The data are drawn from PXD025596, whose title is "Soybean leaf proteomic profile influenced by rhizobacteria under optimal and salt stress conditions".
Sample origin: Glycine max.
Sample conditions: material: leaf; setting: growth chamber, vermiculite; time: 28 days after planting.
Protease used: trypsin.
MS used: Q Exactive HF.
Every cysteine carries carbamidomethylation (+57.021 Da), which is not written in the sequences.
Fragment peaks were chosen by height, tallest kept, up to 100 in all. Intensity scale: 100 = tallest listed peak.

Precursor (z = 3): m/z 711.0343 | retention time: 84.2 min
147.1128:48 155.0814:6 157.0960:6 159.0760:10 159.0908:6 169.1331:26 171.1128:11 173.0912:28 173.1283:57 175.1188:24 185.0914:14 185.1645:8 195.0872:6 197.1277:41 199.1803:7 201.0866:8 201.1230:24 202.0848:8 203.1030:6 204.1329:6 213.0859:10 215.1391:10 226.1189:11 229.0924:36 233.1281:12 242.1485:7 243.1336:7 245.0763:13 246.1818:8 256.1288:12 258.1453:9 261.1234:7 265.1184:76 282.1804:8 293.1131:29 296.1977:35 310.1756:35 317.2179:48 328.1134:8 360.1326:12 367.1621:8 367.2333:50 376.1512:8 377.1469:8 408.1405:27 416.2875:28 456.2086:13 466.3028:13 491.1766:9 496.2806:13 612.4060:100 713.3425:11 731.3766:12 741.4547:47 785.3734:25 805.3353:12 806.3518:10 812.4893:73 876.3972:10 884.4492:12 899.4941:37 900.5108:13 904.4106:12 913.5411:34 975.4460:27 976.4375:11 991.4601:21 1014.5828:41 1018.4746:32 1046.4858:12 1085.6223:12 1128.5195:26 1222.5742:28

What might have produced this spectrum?
YPDDKDAVAAATTAEPVVAVK, probability 0.99

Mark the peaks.
612.41 (y6), 812.49 (y8), 367.23 (internal PVVA), 147.11 (y1), 317.22 (y3), 741.45 (y7), 1014.58 (y10), 296.20 (internal PVV), 913.54 (y9), 416.29 (y4), 975.45 (b9), 466.30 (internal PVVAV), 456.21 (internal PDDK), 805.34 (b7), 233.13 (a2), 904.41 (b8), 1085.62 (y11), 1046.49 (b10), 491.18 (b4), 376.15 (b3), 246.18 (y2), 328.11 (internal PDD), 261.12 (b2), 242.15 (internal AVA)

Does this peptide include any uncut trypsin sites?
The sequence shows 1: after K5.

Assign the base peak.
The m/z 612.4060 peak is y6, meaning the last 6 residues (PVVAVK), charge 1+.

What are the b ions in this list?
b2, b3, b4, b7, b8, b9 and b10.